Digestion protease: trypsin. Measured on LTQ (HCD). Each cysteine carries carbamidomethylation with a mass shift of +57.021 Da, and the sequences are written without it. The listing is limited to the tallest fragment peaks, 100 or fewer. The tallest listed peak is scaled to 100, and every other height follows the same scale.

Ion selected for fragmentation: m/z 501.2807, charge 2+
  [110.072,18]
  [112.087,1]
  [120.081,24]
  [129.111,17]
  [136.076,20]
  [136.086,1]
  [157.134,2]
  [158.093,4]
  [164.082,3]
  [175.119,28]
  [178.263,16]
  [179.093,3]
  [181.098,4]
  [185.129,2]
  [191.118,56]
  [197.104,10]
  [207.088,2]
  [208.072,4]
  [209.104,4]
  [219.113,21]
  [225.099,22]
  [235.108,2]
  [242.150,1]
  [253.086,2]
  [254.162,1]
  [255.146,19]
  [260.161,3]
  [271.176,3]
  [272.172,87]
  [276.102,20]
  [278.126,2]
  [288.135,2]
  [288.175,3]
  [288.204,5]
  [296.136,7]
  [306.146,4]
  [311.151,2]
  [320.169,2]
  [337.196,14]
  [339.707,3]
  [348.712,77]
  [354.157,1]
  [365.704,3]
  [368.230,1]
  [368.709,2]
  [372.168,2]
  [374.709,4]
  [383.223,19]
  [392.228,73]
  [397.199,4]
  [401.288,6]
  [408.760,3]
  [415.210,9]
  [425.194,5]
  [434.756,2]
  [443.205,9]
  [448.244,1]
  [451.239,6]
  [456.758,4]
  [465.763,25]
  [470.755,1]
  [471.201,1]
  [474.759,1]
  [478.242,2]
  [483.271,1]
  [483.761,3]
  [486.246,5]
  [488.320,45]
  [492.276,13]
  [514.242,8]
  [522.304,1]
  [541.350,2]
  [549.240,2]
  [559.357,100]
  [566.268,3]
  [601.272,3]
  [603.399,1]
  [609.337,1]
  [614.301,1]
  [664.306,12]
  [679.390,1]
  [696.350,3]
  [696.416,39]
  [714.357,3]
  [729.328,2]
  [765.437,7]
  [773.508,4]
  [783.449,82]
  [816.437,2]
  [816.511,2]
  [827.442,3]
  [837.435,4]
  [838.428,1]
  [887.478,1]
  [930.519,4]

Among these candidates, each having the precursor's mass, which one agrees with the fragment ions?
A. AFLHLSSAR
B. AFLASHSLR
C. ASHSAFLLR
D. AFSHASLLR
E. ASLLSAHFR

Best fit: D

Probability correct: 0.99
What each peak is:
110.072 imm. H
112.087 imm. R-NH3
120.081 imm. F
158.093 y1-NH3
175.119 y1
191.118 a2
197.104 internal SH-CO
207.088 internal SH-H2O
209.104 internal HA
219.113 b2
225.099 internal SH
235.108 internal FS
271.176 y2-NH3
278.126 internal SHA-H2O
288.135 b3-H2O
288.204 y2
296.136 internal SHA
306.146 b3
339.707 y6-H2O++
348.712 y6++
354.157 internal FSH-H2O
372.168 internal FSH
383.223 y7-H2O++
392.228 y7++
401.288 y3
415.210 a4
425.194 b4-H2O
443.205 b4
456.758 y8-H2O++
465.763 y8++
486.246 a5
488.320 y4
492.276 prec-H2O++
514.242 b5
541.350 y5-H2O
559.357 y5
601.272 b6
679.390 y6-NH3
696.350 b7-H2O
696.416 y6
714.357 b7
765.437 y7-H2O
783.449 y7
827.442 b8
930.519 y8